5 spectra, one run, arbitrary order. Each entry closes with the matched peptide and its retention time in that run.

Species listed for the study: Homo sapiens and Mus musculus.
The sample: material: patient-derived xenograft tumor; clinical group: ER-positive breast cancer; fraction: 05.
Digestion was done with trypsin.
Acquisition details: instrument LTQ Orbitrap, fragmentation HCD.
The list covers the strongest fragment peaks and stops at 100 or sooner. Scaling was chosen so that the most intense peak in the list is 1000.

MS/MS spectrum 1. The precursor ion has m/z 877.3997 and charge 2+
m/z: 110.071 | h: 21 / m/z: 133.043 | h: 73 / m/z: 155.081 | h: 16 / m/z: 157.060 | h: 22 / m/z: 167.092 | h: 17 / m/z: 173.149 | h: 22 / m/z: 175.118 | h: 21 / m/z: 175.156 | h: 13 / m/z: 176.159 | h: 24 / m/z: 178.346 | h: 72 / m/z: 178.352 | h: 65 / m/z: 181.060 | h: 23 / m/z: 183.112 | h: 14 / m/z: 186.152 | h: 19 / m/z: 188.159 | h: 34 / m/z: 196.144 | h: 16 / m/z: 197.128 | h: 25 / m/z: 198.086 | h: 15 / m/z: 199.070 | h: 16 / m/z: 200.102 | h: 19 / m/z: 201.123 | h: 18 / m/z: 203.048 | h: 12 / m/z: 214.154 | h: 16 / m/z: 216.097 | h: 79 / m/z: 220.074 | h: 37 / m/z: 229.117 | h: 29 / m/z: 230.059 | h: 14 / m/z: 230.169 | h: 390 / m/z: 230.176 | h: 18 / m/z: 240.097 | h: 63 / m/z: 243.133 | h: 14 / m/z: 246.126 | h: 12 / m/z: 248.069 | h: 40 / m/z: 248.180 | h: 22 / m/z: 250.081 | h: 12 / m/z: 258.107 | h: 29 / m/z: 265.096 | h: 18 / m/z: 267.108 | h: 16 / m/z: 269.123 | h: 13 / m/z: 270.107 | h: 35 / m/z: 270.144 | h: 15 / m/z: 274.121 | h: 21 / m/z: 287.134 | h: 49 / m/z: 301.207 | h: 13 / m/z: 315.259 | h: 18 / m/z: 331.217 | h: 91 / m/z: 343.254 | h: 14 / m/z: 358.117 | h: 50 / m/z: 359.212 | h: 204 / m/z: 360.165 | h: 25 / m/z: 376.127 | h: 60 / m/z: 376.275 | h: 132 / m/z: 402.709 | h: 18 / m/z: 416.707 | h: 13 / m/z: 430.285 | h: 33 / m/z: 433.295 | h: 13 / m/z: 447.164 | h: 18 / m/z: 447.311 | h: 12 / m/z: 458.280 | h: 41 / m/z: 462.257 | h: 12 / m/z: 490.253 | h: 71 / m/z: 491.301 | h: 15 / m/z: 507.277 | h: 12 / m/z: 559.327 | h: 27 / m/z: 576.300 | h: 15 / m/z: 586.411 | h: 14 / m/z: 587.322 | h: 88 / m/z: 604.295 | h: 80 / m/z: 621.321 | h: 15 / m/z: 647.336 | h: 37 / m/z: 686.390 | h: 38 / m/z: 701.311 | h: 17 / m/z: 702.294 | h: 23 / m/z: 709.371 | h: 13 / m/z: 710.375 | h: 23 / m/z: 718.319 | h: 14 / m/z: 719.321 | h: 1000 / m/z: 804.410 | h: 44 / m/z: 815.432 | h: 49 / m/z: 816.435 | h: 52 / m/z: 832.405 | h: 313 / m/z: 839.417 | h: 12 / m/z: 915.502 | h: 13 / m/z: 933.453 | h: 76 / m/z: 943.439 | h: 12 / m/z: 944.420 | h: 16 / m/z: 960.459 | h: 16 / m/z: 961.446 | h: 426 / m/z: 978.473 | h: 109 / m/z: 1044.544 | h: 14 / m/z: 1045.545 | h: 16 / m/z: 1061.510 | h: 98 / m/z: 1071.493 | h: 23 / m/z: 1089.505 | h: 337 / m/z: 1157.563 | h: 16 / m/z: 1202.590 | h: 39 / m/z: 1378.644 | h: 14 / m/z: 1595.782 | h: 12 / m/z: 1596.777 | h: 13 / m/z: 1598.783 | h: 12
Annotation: 133.043 (imm(C(cam))), 198.086 (internal-SQ-H2O), 200.102 (internal-QA), 201.123 (internal-DI-CO), 216.097 (internal-SQ), 220.074 (internal-C(cam)S-CO), 229.117 (internal-DI), 230.059 (internal-C(cam)S-H2O), 230.169 (tag ion), 240.097 (internal-EQ-H2O), 243.133 (internal-IE), 246.126 (internal-IC(cam)-CO), 248.069 (internal-C(cam)S), 258.107 (internal-EQ), 274.121 (internal-IC(cam)), 287.134 (y3-H2O), 331.217 (a1), 358.117 (internal-C(cam)SQ-H2O), 359.212 (b1), 376.127 (internal-C(cam)SQ), 447.164 (internal-C(cam)SQA), 462.257 (a2), 490.253 (b2), 576.300 (a3), 604.295 (b3), 701.311 (b4-H2O), 702.294 (b4-NH3), 719.321 (b4), 804.410 (a5), 832.405 (b5), 933.453 (a6), 943.439 (b6-H2O), 944.420 (b6-NH3), 961.446 (b6), 1061.510 (a7), 1071.493 (b7-H2O), 1089.505 (b7), 1202.590 (b8)
Putative peptide: (tmt)-EMNDIEQIC(cam)SQAS [firm, 99%]
Likely also present: (tmt)-EVEVEVESMDK(tmt), charge 2, m/z 876.46; its peaks: 376.275 (y1), 458.280 (b2), 491.301 (y2), 587.322 (b3), 686.390 (b4), 709.371 (y4), 815.432 (b5)
Elution time: 59.1 minutes

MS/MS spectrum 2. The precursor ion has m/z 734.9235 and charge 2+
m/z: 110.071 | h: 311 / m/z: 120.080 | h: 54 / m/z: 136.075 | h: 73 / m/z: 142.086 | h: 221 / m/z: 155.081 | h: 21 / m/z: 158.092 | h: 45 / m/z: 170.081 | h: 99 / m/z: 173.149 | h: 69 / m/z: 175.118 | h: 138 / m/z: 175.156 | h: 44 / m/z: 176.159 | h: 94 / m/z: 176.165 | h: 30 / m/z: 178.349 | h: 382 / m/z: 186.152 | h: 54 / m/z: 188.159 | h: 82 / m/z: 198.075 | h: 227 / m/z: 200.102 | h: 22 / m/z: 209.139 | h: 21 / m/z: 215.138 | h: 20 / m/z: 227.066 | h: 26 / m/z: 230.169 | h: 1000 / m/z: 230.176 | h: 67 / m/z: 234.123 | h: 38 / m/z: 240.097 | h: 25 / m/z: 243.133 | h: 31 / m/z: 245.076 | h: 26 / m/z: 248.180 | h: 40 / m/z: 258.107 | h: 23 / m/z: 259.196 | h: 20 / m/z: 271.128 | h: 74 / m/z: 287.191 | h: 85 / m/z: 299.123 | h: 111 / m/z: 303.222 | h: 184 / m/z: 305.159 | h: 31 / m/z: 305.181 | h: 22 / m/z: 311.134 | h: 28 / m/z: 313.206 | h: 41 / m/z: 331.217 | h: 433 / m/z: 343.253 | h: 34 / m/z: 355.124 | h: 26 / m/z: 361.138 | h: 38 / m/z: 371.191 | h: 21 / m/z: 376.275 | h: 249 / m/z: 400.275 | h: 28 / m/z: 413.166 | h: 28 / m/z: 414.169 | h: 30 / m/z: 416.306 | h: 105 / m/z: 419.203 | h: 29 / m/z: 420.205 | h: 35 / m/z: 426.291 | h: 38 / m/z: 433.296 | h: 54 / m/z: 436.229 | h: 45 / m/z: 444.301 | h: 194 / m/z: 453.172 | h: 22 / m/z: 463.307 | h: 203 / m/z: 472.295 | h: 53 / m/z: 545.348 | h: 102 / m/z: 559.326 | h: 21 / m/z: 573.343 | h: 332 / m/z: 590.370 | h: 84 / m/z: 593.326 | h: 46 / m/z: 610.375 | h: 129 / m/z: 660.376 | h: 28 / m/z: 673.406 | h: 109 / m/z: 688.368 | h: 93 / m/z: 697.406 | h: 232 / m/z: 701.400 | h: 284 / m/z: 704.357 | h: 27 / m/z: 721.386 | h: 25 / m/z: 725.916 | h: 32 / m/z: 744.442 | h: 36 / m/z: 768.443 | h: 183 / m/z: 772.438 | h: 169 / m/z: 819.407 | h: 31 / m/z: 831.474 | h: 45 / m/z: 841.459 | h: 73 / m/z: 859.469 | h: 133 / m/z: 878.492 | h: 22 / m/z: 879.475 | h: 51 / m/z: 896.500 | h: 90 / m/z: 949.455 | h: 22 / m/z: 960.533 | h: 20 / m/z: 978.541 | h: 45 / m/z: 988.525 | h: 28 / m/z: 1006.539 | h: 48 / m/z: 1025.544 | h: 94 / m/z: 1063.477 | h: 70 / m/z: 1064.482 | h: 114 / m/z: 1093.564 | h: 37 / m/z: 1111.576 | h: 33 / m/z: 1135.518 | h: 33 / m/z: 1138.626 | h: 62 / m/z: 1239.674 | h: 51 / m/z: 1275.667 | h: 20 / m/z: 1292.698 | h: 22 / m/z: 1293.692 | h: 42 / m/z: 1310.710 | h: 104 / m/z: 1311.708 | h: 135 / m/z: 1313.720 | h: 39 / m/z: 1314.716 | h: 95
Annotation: 120.080 (imm(F)), 230.169 (tag ion), 303.222 (a1), 331.217 (b1), 371.191 (internal-IEQ), 376.275 (y1), 416.306 (a2), 426.291 (b2-H2O), 444.301 (b2), 463.307 (y2), 545.348 (a3), 573.343 (b3), 610.375 (y3), 673.406 (a4), 697.406 (y4), 701.400 (b4), 725.916 (parent-H2O++), 744.442 (a5), 768.443 (y5), 772.438 (b5), 831.474 (a6), 841.459 (b6-H2O), 859.469 (b6), 878.492 (y6-H2O), 879.475 (y6-NH3), 896.500 (y6), 978.541 (a7), 988.525 (b7-H2O), 1006.539 (b7), 1025.544 (y7), 1093.564 (b8), 1138.626 (y8)
Putative peptide: (tmt)-TIEQASFSK(tmt) [firm, 99%]
Elution time: 48.3 minutes

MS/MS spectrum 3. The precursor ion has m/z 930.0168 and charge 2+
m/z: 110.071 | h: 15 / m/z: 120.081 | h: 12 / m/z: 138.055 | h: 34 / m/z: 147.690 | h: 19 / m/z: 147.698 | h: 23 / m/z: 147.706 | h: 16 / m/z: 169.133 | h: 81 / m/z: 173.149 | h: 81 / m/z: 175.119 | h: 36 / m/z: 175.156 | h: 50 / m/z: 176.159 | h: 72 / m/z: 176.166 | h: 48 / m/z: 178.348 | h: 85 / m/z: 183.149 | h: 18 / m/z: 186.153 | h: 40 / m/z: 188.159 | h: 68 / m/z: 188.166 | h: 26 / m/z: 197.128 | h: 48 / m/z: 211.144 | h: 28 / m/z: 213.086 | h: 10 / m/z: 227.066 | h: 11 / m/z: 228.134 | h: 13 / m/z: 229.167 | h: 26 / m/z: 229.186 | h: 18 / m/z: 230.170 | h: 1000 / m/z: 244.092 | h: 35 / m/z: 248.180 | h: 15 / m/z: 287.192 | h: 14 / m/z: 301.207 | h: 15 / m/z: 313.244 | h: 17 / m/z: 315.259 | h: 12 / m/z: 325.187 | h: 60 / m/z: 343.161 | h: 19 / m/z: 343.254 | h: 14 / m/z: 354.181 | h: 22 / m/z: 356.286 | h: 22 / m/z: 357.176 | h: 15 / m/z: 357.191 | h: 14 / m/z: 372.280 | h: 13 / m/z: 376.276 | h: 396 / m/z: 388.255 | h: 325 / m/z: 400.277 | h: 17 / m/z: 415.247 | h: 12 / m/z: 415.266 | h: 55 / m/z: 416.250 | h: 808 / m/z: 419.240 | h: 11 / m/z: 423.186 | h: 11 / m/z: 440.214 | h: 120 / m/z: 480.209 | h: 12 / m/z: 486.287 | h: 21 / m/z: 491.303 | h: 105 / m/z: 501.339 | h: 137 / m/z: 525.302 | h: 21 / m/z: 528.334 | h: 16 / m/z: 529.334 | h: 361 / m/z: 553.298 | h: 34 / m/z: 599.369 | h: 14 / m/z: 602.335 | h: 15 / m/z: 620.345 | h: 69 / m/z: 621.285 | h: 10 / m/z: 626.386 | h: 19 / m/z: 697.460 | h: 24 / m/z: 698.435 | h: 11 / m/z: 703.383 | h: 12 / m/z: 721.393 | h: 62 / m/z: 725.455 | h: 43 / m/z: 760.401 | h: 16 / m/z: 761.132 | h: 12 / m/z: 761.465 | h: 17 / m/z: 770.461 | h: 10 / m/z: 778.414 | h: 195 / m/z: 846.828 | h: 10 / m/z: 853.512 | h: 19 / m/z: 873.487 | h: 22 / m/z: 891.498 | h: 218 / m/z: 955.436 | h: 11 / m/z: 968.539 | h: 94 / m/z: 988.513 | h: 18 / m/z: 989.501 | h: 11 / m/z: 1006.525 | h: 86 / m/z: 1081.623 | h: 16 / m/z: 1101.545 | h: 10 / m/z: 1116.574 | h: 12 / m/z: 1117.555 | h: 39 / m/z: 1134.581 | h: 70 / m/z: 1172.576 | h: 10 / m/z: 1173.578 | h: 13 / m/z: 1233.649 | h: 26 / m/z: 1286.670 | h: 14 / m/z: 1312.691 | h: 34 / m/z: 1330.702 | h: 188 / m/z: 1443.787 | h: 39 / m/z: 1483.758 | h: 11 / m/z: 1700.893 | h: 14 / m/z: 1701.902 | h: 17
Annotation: 169.133 (internal-PV-CO), 183.149 (internal-LP-CO), 197.128 (internal-PV), 211.144 (internal-LP), 228.134 (internal-VQ), 230.170 (tag ion), 244.092 (internal-QD), 325.187 (internal-PVQ), 343.161 (internal-VQD), 357.176 (internal-QDL), 376.276 (y1), 388.255 (a1), 416.250 (b1), 440.214 (internal-PVQD), 491.303 (y2), 501.339 (a2), 529.334 (b2), 553.298 (internal-PVQDL), 602.335 (y3-H2O), 620.345 (y3), 626.386 (b3), 697.460 (a4), 703.383 (y4-H2O), 721.393 (y4), 725.455 (b4), 760.401 (y5-H2O), 778.414 (y5), 853.512 (b5), 873.487 (y6-H2O), 891.498 (y6), 968.539 (b6), 988.513 (y7-H2O), 989.501 (y7-NH3), 1006.525 (y7), 1081.623 (b7), 1116.574 (y8-H2O), 1117.555 (y8-NH3), 1134.581 (y8), 1233.649 (y9), 1312.691 (y10-H2O), 1330.702 (y10), 1443.787 (y11), 1483.758 (b11)
Putative peptide: (tmt)-WLPVQDLGTEDK(tmt) [firm, 99%]
Elution time: 81.6 minutes

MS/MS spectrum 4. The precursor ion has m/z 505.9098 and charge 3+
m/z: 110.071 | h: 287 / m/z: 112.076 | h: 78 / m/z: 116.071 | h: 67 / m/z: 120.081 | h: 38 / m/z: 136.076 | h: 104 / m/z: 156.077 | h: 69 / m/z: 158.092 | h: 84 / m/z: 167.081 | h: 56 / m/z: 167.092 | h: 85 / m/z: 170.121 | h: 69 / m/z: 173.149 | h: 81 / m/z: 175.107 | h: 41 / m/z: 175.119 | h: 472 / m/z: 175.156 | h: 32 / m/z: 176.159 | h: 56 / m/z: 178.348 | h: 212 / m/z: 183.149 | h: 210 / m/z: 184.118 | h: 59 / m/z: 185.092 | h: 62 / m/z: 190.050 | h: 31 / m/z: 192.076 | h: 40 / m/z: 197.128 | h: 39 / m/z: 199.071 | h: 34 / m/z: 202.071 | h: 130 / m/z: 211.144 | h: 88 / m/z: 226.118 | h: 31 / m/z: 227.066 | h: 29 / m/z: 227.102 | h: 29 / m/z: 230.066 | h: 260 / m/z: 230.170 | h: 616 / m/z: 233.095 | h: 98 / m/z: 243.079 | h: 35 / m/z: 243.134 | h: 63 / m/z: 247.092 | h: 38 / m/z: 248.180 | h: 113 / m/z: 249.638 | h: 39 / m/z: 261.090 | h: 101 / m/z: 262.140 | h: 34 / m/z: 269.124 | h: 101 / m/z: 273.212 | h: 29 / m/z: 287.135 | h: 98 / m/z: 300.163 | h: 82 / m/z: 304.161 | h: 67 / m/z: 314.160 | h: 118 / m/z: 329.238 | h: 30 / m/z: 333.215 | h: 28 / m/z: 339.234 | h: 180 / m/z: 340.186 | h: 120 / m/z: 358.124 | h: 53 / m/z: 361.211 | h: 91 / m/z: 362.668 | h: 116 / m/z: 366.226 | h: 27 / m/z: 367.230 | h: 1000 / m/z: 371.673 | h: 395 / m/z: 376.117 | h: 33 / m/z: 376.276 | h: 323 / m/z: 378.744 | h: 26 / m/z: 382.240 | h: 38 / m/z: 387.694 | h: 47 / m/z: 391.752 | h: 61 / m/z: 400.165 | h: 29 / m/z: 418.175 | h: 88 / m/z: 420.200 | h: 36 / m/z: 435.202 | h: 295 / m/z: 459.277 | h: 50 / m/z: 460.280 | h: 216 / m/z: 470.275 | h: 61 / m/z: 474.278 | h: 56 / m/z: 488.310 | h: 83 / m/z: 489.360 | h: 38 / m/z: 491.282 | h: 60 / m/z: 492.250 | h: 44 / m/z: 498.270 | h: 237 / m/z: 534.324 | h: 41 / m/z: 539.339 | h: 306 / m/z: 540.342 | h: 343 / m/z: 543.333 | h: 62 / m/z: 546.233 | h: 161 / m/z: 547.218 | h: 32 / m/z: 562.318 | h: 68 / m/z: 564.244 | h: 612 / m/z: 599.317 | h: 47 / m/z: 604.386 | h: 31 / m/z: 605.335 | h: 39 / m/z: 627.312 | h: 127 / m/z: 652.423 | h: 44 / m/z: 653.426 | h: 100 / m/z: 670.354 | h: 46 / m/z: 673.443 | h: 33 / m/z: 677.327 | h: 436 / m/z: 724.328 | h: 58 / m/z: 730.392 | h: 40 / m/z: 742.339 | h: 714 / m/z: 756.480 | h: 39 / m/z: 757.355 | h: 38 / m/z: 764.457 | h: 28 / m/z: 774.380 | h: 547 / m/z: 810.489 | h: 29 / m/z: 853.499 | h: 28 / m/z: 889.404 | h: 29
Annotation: 110.071 (imm(H)), 158.092 (y1-NH3), 175.119 (y1), 183.149 (internal-PL-CO), 184.118 (b1++), 211.144 (internal-PL), 230.170 (tag ion), 233.095 (internal-ME-CO), 243.079 (internal-ME-H2O), 243.134 (internal-LE), 249.638 (b2++), 261.090 (internal-ME), 287.135 (y2-NH3), 304.161 (y2), 314.160 (b3++), 339.234 (a1), 340.186 (internal-PLE), 362.668 (b4-H2O++), 367.230 (b1), 371.673 (b4++), 376.117 (internal-MED), 387.694 (y6++), 418.175 (y3-NH3), 420.200 (b5++), 435.202 (y3), 470.275 (a2), 498.270 (b2), 546.233 (y4-H2O), 547.218 (y4-NH3), 564.244 (y4), 599.317 (a3), 627.312 (b3), 677.327 (y5), 724.328 (b4-H2O), 742.339 (b4), 757.355 (y6-NH3), 774.380 (y6), 889.404 (y7)
Putative peptide: (tmt)-HMEDPLEMER [firm, 99%]
Elution time: 44.0 minutes

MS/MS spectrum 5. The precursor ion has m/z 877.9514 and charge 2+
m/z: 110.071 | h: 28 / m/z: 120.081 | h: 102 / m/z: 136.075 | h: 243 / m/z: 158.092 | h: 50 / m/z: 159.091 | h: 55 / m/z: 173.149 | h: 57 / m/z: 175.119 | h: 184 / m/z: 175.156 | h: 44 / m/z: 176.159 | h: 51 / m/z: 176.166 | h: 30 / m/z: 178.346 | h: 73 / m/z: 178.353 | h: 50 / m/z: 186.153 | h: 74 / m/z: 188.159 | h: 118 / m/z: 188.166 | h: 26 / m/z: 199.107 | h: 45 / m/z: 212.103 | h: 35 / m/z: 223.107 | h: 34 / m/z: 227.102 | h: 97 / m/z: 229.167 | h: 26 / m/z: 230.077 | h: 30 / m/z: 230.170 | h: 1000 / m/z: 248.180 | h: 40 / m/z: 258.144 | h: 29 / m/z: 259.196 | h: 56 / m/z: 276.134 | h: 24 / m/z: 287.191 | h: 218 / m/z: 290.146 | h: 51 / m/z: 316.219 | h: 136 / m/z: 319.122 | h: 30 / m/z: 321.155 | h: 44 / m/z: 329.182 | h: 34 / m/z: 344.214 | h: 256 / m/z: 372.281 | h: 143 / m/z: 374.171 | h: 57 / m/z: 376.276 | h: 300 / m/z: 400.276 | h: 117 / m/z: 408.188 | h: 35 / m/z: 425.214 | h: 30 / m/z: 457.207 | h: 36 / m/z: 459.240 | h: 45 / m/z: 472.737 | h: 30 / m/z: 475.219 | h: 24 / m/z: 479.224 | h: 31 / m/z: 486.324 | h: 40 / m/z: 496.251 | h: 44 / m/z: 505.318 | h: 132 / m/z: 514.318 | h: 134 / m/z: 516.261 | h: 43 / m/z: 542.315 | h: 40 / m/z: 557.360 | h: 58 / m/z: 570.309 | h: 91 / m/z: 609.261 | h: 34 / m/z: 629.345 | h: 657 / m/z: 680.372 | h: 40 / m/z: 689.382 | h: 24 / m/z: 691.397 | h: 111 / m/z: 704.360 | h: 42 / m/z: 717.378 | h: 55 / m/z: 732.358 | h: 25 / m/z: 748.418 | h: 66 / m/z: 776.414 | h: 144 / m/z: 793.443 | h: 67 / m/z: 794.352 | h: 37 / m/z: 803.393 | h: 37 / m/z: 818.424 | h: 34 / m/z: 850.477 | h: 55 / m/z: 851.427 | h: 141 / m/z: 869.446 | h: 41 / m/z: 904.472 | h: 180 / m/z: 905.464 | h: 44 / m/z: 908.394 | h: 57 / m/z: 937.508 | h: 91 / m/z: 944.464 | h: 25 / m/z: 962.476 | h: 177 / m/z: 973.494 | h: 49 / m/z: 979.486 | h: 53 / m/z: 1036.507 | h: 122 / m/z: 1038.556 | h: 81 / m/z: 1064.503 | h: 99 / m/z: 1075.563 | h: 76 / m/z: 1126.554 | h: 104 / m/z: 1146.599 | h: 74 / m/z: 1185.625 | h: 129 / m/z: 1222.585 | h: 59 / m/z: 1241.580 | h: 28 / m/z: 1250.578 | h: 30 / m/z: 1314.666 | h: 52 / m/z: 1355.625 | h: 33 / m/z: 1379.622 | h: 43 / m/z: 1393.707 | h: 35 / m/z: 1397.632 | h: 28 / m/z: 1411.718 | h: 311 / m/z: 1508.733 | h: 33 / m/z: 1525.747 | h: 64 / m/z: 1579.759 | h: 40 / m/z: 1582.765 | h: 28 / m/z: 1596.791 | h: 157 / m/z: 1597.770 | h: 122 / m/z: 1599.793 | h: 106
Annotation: 120.081 (imm(F)), 159.091 (imm(W)), 230.170 (tag ion), 259.196 (a1), 287.191 (b1), 372.281 (a2), 376.276 (y1), 400.276 (b2), 486.324 (a3), 505.318 (y2), 514.318 (b3), 629.345 (b4), 691.397 (y3), 748.418 (a5), 776.414 (b5), 851.427 (y4), 904.472 (b6), 979.486 (y5), 1036.507 (a7), 1064.503 (b7), 1126.554 (y6), 1222.585 (a8), 1241.580 (y7), 1250.578 (b8), 1355.625 (y8), 1379.622 (b9)
Putative peptide: (tmt)-GLNDFQC(cam)WEK(tmt) [firm, 99%]
Likely also present: (tmt)-NPEFTSGLAIASYR, charge 2, m/z 877.97; its peaks: 175.119 (y1), 425.214 (y3), 496.251 (y4), 570.309 (b3), 680.372 (y6), 717.378 (b4), 818.424 (b5), 850.477 (y8), 937.508 (y9), 962.476 (b7), 1038.556 (y10), 1075.563 (b8), 1146.599 (b9), 1185.625 (y11), 1314.666 (y12), 1411.718 (y13)
Elution time: 69.5 minutes